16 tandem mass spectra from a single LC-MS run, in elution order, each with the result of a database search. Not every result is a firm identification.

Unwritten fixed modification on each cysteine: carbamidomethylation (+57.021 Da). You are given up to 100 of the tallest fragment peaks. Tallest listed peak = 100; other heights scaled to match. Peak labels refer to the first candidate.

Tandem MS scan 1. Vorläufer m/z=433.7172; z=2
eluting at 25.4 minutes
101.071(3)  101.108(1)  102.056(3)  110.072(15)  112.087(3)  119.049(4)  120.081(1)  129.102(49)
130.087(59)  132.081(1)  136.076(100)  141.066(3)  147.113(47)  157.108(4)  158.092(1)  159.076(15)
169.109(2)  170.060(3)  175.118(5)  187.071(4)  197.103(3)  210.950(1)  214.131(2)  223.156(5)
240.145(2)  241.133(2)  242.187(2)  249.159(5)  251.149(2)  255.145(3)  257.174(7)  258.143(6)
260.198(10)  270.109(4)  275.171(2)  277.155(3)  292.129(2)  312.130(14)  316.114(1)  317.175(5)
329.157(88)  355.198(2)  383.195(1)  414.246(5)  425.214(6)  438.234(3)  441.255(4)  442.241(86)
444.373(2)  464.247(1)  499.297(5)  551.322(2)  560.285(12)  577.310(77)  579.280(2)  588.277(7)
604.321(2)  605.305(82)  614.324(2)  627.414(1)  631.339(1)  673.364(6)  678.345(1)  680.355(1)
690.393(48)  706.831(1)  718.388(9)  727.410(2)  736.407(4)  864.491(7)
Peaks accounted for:
y1: 147.113
y2: 275.171
y3: 438.234
y4: 551.322
y5: 680.355
b2: 187.071
b3: 316.114
y1-H2O: 129.102
y1-NH3: 130.087
y2-NH3: 258.143
a2: 159.076
immonium Q: 101.071
immonium K: 101.108
immonium E: 102.056
immonium Y: 136.076
Peptide candidates:
#1 DAELYQK - 0.95
Elemental formula: C38H59N9O14
Calculated mass: 865.4181 Da

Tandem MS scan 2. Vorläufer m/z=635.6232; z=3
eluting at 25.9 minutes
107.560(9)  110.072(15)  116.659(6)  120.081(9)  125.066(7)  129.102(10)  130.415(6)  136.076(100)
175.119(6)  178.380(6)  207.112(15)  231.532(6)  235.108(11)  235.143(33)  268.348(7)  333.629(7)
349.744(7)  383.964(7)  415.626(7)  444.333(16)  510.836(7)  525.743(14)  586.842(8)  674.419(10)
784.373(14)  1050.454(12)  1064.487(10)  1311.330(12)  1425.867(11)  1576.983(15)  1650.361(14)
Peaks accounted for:
y1: 175.119
y7: 784.373
y9: 1050.454
y9 2+: 525.743
a2: 235.143
SF-CO internal: 207.112
SF internal: 235.108
immonium H: 110.072
immonium F: 120.081
immonium Y: 136.076
Peptide candidates:
#1 VYSFETQHENHAEASR - 0.60
#2 something unlisted - 0.40

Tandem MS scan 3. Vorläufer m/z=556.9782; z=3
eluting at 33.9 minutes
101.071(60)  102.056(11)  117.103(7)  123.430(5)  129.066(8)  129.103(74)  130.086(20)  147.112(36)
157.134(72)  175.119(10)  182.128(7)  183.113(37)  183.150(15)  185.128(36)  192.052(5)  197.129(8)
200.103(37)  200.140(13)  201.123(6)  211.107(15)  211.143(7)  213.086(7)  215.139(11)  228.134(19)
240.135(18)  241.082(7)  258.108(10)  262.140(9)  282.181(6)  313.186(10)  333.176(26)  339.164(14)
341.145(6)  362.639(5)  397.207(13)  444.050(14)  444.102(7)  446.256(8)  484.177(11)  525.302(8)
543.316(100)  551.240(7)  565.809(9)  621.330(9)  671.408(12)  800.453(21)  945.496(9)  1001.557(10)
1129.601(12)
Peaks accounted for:
y1: 147.112
y2: 262.140
y3: 333.176
y4: 446.256
y5: 543.316
y6: 671.408
y7: 800.453
y10: 1129.601
b2: 185.128
b3: 313.186
y1-H2O: 129.103
y1-NH3: 130.086
y5-H2O: 525.302
a2: 157.134
TV-H2O internal: 183.113
PI-CO internal: 183.150
AQ internal: 200.103
QV-CO internal: 200.140
TV internal: 201.123
PI internal: 211.143
QV internal: 228.134
QE internal: 258.108
PIA internal: 282.181
PIAD internal: 397.207
immonium Q: 101.071
immonium E: 102.056
Peptide candidates:
#1 LAQVQETVEKPIADK - 0.99
Elemental formula: C73H125N19O25
Calculated mass: 1667.9094 Da

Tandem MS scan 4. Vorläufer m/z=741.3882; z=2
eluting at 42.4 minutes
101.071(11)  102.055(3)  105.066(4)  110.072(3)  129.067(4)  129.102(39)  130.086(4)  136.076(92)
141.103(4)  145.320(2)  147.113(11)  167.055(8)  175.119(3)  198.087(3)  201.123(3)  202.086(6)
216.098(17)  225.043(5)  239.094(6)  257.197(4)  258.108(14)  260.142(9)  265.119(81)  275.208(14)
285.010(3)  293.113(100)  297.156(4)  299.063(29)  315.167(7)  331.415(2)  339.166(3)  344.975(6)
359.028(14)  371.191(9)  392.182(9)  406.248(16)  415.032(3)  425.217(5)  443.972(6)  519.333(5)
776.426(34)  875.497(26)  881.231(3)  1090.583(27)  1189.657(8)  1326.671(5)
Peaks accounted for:
y1: 147.113
y2: 275.208
y3: 406.248
y4: 519.333
y7: 776.426
y8: 875.497
y10: 1090.583
y11: 1189.657
b2: 293.113
b3: 392.182
y1-H2O: 129.102
y1-NH3: 130.086
y2-H2O: 257.197
a2: 265.119
GA internal: 129.067
SQ-H2O internal: 198.087
SQ internal: 216.098
GAE internal: 258.108
MK internal: 260.142
VSQ-H2O internal: 297.156
VSQ internal: 315.167
GAEI internal: 371.191
immonium Q: 101.071
immonium E: 102.055
immonium Y: 136.076
Peptide candidates:
#1 YEVSQVGAEIMKK - 0.99
Elemental formula: C65H108N16O21S
Calculated mass: 1480.7596 Da

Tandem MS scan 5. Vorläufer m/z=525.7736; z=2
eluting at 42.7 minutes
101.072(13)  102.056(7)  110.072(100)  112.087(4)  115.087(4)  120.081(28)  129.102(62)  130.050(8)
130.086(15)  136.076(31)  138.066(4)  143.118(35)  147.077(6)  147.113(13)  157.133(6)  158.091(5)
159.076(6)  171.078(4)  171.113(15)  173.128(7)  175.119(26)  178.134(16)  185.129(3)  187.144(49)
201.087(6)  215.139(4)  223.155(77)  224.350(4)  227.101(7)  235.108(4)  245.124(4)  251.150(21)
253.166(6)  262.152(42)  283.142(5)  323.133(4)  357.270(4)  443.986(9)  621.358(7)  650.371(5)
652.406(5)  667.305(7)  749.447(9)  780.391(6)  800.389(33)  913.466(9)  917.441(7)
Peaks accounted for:
y1: 175.119
y2: 262.152
y6: 800.389
y7: 913.466
b2: 251.150
y1-NH3: 158.091
y2-NH3: 245.124
a2: 223.155
immonium H: 110.072
immonium R-NH3: 112.087
immonium F: 120.081
immonium Y: 136.076
Peptide candidates:
#1 HIYFLDSR - 0.95
Elemental formula: C49H71N13O13
Calculated mass: 1049.5294 Da

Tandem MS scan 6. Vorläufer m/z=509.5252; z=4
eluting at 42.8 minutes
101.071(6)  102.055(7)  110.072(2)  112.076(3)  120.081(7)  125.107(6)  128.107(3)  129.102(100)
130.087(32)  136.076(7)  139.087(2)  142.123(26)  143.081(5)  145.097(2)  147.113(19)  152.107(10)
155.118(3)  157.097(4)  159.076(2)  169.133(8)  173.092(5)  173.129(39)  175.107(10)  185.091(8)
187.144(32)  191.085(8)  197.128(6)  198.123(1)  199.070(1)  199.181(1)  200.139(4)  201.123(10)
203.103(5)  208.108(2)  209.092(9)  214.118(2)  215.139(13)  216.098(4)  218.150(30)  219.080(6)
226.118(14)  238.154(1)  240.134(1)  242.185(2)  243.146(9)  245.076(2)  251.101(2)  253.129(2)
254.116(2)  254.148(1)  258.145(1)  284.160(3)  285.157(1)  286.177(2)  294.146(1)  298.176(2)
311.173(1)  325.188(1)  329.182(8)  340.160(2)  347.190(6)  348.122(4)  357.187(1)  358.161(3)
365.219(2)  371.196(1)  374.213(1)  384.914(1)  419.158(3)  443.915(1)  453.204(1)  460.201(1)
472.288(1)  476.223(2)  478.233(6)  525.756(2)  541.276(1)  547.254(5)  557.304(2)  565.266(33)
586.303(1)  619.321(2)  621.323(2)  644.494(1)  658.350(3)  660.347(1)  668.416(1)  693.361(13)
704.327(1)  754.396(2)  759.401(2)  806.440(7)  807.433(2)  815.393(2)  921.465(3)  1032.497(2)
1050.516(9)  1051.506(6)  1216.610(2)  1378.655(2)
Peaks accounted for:
y1: 147.113
y2: 218.150
y3: 347.190
y4: 478.233
y5: 565.266
y6: 693.361
y7: 806.440
y8: 921.465
y9: 1050.516
y9 2+: 525.756
b2: 215.139
y1-H2O: 129.102
y1-NH3: 130.087
y2-H2O: 200.139
y2-NH3: 201.123
y3-H2O: 329.182
y5-H2O: 547.254
y9-H2O: 1032.497
b2-H2O: 197.128
b3-H2O: 298.176
a2: 187.144
SME internal: 348.122
NKN internal: 357.187
IED internal: 358.161
SMEA internal: 419.158
immonium E: 102.055
Peptide candidates:
#1 LTTVNKNTIEDLKSMEAK - 0.99
Elemental formula: C86H151N23O31S
Calculated mass: 2034.0667 Da

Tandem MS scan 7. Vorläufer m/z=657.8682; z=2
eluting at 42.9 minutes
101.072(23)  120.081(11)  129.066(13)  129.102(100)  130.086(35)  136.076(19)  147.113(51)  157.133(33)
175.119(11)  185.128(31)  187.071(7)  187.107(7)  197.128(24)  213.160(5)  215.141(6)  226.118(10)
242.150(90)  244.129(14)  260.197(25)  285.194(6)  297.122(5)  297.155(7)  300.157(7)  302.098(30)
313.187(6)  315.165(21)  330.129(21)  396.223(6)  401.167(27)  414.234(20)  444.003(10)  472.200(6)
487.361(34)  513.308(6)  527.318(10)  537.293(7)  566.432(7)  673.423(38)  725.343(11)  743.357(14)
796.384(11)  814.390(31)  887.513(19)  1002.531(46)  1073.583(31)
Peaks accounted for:
y1: 147.113
y2: 260.197
y4: 487.361
y6: 673.423
y8: 887.513
y10: 1073.583
y10 2+: 537.293
b2: 129.066
b3: 242.150
b4: 313.187
y1-H2O: 129.102
y1-NH3: 130.086
a2: 101.072
a4: 285.194
AL-CO internal: 157.133
AL internal: 185.128
AD internal: 187.071
VI internal: 213.160
DK internal: 244.129
LAD internal: 300.157
ADD internal: 302.098
ADK internal: 315.165
DDV internal: 330.129
ADDV internal: 401.167
VADK internal: 414.234
Peptide candidates:
#1 GALADDVADKVIK - 0.99
Elemental formula: C57H99N15O20
Calculated mass: 1313.7191 Da

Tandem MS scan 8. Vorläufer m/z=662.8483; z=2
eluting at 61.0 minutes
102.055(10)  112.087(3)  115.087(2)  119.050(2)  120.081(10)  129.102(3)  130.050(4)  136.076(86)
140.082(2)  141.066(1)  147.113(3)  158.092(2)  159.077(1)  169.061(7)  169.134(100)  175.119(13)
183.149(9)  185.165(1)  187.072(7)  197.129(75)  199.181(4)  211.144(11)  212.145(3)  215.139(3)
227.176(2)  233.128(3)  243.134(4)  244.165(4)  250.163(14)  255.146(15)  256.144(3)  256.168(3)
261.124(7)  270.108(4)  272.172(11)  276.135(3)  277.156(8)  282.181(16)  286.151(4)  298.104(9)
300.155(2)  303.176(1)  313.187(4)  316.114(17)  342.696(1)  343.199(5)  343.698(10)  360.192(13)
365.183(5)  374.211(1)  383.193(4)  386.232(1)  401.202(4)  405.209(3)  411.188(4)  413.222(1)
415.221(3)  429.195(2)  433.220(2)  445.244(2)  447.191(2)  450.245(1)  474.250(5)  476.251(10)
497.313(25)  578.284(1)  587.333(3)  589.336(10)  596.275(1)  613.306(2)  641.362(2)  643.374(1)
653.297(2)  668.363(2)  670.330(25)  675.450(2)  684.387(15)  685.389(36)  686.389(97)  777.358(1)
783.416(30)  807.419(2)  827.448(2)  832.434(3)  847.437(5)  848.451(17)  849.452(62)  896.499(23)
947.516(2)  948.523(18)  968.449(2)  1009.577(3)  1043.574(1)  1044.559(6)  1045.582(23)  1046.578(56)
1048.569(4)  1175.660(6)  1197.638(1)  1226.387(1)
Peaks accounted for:
y1: 175.119
y2: 303.176
y3: 450.245
y4: 613.306
y5: 670.330
y6: 783.416
y7: 896.499
y8: 1009.577
b2: 187.072
b3: 316.114
b4: 429.195
y1-NH3: 158.092
y2-NH3: 286.151
y3-NH3: 433.220
y4-NH3: 596.275
y5-NH3: 653.297
b2-H2O: 169.061
b3-H2O: 298.104
b4-H2O: 411.188
a1: 102.055
a2: 159.077
a4: 401.202
GEI internal: 300.155
immonium R-NH3: 112.087
immonium F: 120.081
immonium Y: 136.076
Peptide candidates:
#1 EGEIIIGYFQR - 0.99
Elemental formula: C61H93N15O18
Calculated mass: 1323.6823 Da

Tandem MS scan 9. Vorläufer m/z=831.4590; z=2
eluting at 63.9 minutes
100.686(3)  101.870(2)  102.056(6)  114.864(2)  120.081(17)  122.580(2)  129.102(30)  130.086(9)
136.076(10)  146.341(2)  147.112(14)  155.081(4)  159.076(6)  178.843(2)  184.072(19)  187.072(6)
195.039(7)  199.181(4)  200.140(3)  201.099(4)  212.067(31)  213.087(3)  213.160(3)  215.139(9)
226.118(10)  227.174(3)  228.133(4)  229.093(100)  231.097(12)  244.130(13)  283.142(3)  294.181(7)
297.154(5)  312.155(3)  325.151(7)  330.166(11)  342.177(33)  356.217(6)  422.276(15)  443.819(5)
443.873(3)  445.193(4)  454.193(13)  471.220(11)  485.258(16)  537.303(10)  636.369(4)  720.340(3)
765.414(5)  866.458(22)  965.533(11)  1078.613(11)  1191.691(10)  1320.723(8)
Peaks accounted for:
y1: 147.112
y2: 294.181
y3: 422.276
y4: 537.303
y5: 636.369
y6: 765.414
y7: 866.458
y8: 965.533
y9: 1078.613
y10: 1191.691
b2: 229.093
b3: 342.177
b4: 471.220
y1-H2O: 129.102
y1-NH3: 130.086
b2-NH3: 212.067
b3-NH3: 325.151
b4-NH3: 454.193
a2: 201.099
IL-CO internal: 199.181
NI-CO internal: 200.140
TE-H2O internal: 213.087
LV internal: 213.160
IL internal: 227.174
NI internal: 228.133
TE internal: 231.097
DK internal: 244.130
VTE-H2O internal: 312.155
VTE internal: 330.166
IEI internal: 356.217
TEVD internal: 445.193
immonium E: 102.056
immonium F: 120.081
Peptide candidates:
#1 NNIEILVTEVDKFK - 0.99
Elemental formula: C75H124N18O24
Calculated mass: 1660.9036 Da

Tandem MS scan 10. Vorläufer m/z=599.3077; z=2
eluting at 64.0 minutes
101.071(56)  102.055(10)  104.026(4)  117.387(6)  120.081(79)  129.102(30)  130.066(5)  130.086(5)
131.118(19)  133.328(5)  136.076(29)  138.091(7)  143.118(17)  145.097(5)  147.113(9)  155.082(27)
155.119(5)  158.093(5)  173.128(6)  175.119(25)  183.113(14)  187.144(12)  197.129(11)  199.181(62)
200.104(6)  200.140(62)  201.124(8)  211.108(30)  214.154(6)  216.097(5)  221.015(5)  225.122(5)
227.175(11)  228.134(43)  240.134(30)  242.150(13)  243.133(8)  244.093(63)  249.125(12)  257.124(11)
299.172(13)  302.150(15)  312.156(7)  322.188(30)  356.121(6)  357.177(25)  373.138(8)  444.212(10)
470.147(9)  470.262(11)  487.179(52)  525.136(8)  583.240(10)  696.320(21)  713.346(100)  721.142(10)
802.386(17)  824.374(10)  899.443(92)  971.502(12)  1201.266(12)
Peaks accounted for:
y1: 175.119
y2: 322.188
y6: 802.386
y7: 899.443
b2: 228.134
b3: 299.172
y1-NH3: 158.093
b2-NH3: 211.108
a2: 200.140
PGF internal: 302.150
immonium E: 102.055
immonium F: 120.081
Peptide candidates:
#1 NLAPGFFEFR - 0.99
Elemental formula: C58H80N14O14
Calculated mass: 1196.5978 Da

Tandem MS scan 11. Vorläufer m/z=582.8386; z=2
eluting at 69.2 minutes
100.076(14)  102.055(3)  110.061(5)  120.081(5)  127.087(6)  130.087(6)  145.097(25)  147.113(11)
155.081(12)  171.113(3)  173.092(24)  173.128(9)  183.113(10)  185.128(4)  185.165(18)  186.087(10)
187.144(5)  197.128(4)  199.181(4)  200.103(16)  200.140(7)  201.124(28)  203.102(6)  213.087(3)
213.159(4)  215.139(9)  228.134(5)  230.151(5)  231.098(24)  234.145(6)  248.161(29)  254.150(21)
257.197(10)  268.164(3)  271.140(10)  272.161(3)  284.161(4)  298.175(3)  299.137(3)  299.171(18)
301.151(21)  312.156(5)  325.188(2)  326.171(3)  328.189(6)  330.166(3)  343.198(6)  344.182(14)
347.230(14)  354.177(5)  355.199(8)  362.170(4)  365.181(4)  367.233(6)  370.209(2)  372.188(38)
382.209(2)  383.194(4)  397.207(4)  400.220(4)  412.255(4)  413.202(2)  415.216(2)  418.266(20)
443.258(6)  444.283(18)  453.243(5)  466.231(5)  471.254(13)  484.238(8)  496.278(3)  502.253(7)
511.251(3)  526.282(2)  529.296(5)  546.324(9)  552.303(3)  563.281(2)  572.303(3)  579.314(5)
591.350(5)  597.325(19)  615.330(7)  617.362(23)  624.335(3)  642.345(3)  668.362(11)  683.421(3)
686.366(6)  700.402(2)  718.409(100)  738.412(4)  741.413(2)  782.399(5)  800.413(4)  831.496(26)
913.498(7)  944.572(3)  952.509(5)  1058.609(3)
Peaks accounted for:
y1: 147.113
y2: 234.145
y3: 347.230
y4: 444.283
y5: 591.350
y6: 738.412
y8: 952.509
b2: 213.159
b3: 328.189
y1-NH3: 130.087
a2: 185.165
immonium F: 120.081
Peptide candidates:
#1 VIDVFFPLSK - 0.90
Elemental formula: C58H89N11O14
Calculated mass: 1163.6590 Da
Likely co-fragmented peptide: ATVTELANLITAQAVTK [z=3] - b2 173.092, y2 248.161, b3 272.161, y4 418.266, b5 502.253, y5 546.324, b6 615.330, y6 617.362, y7 718.409, b8 800.413, y8 831.496, b9 913.498, y9 944.572

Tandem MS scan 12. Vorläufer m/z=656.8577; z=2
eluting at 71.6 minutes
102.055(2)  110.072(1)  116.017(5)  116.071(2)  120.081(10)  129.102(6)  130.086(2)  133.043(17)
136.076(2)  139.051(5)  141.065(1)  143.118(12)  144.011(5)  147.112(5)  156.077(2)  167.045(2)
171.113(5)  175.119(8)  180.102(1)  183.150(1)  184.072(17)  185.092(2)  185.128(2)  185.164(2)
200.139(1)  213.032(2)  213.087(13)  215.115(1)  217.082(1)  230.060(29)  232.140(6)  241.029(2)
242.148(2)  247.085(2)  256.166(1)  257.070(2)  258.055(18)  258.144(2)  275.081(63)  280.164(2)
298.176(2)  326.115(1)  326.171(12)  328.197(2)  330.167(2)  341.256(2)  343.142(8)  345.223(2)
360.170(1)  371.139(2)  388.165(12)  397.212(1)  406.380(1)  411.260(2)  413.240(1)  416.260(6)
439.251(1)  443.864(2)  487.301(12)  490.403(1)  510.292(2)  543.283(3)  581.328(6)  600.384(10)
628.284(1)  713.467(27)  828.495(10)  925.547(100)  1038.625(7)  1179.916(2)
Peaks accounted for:
y1: 175.119
y2: 232.140
y3: 345.223
y4: 416.260
y5: 487.301
y6: 600.384
y7: 713.467
y8: 828.495
y9: 925.547
y10: 1038.625
b2: 275.081
b3: 388.165
y2-NH3: 215.115
y3-NH3: 328.197
b2-H2O: 257.070
b2-NH3: 258.055
b3-NH3: 371.139
a1: 133.043
a2: 247.085
a3: 360.170
IG-CO internal: 143.118
IG internal: 171.113
PD-CO internal: 185.092
LA internal: 185.128
PD internal: 213.087
AIG internal: 242.148
LAA internal: 256.166
LPD internal: 326.171
DILA internal: 413.240
PDILA internal: 510.292
PDILAA internal: 581.328
Peptide candidates:
#1 CNLPDILAAIGR - 0.99
Elemental formula: C56H97N17O17S
Calculated mass: 1311.6969 Da

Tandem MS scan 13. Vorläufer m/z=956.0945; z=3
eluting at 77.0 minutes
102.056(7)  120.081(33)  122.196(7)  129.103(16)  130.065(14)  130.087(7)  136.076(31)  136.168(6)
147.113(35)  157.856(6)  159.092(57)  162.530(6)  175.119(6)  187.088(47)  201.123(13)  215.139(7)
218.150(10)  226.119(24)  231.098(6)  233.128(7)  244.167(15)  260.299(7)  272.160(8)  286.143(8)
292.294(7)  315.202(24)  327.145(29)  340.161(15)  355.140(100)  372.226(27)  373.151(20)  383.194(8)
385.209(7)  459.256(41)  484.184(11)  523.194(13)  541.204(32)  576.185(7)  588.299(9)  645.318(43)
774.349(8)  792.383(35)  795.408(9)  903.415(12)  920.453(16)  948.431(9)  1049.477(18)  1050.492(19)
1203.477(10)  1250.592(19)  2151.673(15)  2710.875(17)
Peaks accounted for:
y1: 147.113
y2: 218.150
y3: 315.202
y4: 372.226
y5: 459.256
y6: 588.299
y7: 645.318
y8: 792.383
y9: 920.453
y10: 1049.477
y17 2+: 948.431
b3: 355.140
b4: 484.184
b5: 541.204
y1-H2O: 129.103
y1-NH3: 130.087
y2-NH3: 201.123
y6-NH3 2+: 286.143
y9-NH3: 903.415
b5-H2O: 523.194
a3: 327.145
LT internal: 215.139
PQ internal: 226.119
TE internal: 231.098
GLT internal: 272.160
PQN internal: 340.161
GWE internal: 373.151
immonium E: 102.056
immonium F: 120.081
immonium W: 159.092
Peptide candidates:
#1 [Gln->pyro-Glu]-QGWEGLTESPQNCFSIEQFGESGPAK - 0.99
Elemental formula: C125H180N32O44S
Calculated mass: 2865.2552 Da

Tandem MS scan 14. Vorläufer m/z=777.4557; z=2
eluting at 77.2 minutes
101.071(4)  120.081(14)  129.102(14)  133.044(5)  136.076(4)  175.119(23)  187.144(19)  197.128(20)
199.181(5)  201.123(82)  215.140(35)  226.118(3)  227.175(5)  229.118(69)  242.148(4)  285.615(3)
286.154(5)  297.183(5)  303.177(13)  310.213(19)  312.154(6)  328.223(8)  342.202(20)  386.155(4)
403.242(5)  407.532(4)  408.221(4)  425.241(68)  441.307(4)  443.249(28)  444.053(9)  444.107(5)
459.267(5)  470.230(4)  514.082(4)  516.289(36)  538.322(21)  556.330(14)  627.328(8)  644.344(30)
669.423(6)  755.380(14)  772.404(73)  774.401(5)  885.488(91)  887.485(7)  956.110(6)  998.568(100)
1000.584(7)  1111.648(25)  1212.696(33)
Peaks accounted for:
y1: 175.119
y2: 303.177
y4: 459.267
y5: 516.289
y6: 644.344
y7: 772.404
y8: 885.488
y9: 998.568
y10: 1111.648
y11: 1212.696
b2: 229.118
b3: 342.202
b4: 443.249
b5: 556.330
b6: 669.423
y2-NH3: 286.154
y6-NH3: 627.328
y7-NH3: 755.380
b4-H2O: 425.241
b5-H2O: 538.322
a2: 201.123
IT-CO internal: 187.144
IT-H2O internal: 197.128
II-CO internal: 199.181
IT internal: 215.140
II internal: 227.175
IQ internal: 242.148
IIT-H2O internal: 310.213
IIT internal: 328.223
IITL internal: 441.307
immonium Q: 101.071
Peptide candidates:
#1 DIITLLIQQGGVQR - 0.99
Elemental formula: C68H120N20O21
Calculated mass: 1552.8937 Da

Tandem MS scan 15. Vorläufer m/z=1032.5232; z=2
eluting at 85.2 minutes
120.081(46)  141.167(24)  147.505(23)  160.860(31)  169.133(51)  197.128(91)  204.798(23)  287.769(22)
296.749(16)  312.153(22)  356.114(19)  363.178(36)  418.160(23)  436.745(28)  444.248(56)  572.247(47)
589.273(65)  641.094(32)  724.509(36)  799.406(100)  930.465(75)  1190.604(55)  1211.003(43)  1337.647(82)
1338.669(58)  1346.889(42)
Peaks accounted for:
y3: 363.178
y5: 589.273
y7: 799.406
y8: 930.465
y10: 1190.604
b4: 418.160
y5-NH3: 572.247
DPV internal: 312.153
immonium F: 120.081
Peptide candidates:
#1 TSNDPVLFFIMPIPEGMR - 0.90
Elemental formula: C94H146N22O26S2
Calculated mass: 2063.0220 Da

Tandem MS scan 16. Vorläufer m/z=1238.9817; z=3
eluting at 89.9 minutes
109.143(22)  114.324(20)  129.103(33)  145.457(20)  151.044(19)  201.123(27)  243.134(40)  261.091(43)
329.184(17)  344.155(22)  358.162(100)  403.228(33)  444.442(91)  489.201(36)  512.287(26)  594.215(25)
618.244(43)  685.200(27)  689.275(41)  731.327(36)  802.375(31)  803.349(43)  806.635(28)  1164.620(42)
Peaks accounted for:
y4: 403.228
b2: 261.091
b5: 618.244
b6: 731.327
b7: 802.375
y1-H2O: 129.103
y2-NH3: 201.123
y3-NH3: 329.184
TGGQ internal: 344.155
LED internal: 358.162
MLED internal: 489.201
Peptide candidates:
#1 EMLEDIAILTGGQVVAEELGIKLENADISM[Oxidation]LGQAK - 0.60
#2 something unlisted - 0.40

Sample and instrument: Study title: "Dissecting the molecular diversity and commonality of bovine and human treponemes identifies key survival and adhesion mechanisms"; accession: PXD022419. Sample details: material: cell pellet. The digestion used trypsin. MS/MS acquired on Q Exactive.